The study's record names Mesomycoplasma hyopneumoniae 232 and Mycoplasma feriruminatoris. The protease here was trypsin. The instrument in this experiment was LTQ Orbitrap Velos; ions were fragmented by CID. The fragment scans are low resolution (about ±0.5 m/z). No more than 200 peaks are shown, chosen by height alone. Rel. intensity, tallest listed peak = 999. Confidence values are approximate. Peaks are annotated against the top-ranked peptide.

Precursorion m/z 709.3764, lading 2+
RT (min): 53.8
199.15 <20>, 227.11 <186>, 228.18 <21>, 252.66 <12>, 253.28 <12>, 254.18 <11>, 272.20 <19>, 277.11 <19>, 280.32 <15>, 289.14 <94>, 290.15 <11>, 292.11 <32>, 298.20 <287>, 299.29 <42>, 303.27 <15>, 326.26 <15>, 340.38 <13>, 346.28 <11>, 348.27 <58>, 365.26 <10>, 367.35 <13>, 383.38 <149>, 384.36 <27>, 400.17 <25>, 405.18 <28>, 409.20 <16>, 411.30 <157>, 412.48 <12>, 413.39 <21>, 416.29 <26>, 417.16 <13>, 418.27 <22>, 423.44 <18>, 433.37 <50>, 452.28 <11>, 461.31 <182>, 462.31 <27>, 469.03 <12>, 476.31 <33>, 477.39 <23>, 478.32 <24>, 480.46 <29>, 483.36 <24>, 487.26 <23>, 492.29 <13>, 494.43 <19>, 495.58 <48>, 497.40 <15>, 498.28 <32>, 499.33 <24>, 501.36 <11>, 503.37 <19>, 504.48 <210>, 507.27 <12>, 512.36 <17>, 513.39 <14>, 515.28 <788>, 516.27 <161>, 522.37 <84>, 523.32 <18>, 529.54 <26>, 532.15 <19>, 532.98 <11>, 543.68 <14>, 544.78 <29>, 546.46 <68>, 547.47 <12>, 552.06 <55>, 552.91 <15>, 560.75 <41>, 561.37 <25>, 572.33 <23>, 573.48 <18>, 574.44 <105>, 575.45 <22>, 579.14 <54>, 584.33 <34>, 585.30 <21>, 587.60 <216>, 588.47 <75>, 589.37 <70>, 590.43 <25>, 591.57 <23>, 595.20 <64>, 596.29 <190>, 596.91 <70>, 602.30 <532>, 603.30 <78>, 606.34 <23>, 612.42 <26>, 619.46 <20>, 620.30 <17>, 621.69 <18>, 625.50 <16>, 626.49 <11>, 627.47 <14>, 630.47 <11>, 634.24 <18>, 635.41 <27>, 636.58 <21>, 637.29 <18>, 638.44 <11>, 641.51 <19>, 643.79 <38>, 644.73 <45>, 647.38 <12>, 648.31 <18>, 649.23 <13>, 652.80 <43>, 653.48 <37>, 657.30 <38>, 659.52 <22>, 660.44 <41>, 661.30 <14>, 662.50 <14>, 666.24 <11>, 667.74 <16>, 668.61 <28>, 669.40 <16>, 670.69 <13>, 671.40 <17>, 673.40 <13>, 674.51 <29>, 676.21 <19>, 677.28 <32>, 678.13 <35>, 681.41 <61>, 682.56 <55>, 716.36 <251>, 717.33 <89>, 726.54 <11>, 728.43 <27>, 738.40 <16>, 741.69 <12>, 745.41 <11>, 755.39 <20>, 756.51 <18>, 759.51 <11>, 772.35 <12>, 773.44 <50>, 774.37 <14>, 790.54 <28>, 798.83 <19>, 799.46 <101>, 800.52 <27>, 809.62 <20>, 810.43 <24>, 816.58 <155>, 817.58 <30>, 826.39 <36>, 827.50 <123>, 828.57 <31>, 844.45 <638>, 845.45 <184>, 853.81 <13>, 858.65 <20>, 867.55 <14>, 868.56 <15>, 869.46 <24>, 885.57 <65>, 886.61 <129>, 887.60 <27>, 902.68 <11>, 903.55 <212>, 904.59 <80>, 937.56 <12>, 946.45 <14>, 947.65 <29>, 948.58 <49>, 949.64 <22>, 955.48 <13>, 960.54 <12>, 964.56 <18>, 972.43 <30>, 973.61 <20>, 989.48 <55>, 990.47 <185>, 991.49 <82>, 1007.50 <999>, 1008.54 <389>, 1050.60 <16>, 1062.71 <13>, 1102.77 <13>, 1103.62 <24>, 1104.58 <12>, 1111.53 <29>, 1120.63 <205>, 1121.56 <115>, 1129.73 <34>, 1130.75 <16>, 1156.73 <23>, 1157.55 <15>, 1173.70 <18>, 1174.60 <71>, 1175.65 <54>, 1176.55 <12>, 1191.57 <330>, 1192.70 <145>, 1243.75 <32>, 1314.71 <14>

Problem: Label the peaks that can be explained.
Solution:
ion	m/z
b2	227.11
y2	289.14
b3	298.20
a4	383.38
y3-H2O	400.17
b4	411.30
b4 isotope	412.48
y3	418.27
y4-NH3	498.28
y8 2+	504.48
y4	515.28
y4 isotope	516.27
a5	546.46
b5	574.44
b5 isotope	575.45
y5-H2O	584.33
y10 2+	596.29
y5	602.30
y5 isotope	603.30
y6	716.36
y6 isotope	717.33
b7-NH3	799.46
b7-NH3 isotope	800.52
b7	816.58
b7 isotope	817.58
y7-H2O	826.39
y7	844.45
y7 isotope	845.45
b8-H2O	885.57
b8	903.55
b8 isotope	904.59
y8-H2O	989.48
y8-NH3	990.47
y8-NH3 isotope	991.49
y8	1007.50
y8 isotope	1008.54
b10-H2O	1111.53
y9	1120.63
y9 isotope	1121.56
b10	1129.73
b10 isotope	1130.75
y10-NH3	1174.60
y10-NH3 isotope	1175.65
y10	1191.57
y10 isotope	1192.70
b11	1243.75

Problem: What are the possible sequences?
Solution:
* IIAIYQNSPENR (secure)

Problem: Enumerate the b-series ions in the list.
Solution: b2, b3, b4, b5, b7, b8, b10 and b11.